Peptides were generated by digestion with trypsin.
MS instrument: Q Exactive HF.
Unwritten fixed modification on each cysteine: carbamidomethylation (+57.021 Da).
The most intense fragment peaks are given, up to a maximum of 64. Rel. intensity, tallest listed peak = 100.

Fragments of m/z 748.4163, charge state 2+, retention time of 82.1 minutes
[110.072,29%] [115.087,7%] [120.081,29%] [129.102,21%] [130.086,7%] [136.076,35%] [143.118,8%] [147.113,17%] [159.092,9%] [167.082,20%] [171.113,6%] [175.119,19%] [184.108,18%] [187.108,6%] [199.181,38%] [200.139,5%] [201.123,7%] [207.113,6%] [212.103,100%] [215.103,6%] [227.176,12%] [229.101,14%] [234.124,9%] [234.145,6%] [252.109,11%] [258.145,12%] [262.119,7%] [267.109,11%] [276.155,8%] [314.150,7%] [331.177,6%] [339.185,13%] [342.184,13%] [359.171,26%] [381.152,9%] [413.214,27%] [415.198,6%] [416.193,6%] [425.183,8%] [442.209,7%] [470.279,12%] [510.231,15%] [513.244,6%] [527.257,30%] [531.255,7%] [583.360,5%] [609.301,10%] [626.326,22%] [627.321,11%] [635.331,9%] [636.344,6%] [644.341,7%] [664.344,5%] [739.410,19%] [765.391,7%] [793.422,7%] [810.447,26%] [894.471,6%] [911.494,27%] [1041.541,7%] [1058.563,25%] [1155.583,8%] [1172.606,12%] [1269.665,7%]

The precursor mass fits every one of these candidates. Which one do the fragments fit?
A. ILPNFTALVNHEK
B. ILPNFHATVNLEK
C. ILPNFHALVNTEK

Candidate A: ILPNFTALVNHEK.

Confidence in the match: 0.99
Peaks accounted for: 212.103 = int(PN) | 199.181 = a2 | 527.257 = y4 | 110.072 = imm(H) | 120.081 = imm(F) | 911.494 = y8 | 413.214 = y3 | 810.447 = y7 | 359.171 = int(PNF) | 1058.563 = y9 | 626.326 = y5 | 129.102 = y1-H2O | 739.410 = y6 | 184.108 = int(PN-CO) | 147.113 = y1 | 510.231 = y4-NH3 | 1172.606 = y10 | 258.145 = y2-H2O | 227.176 = b2 | 267.109 = int(HE) | 252.109 = int(NH) | 609.301 = y5-NH3 | 234.124 = int(NF-CO) | 381.152 = int(NHE) | 635.331 = y11^2 | 276.155 = y2 | 1155.583 = y10-NH3 | 1269.665 = y11 | 531.255 = int(PNFTA) | 644.341 = int(PNFTAL) | 130.086 = y1-NH3 | 1041.541 = y9-NH3 | 262.119 = int(NF) | 793.422 = y7-NH3 | 894.471 = y8-NH3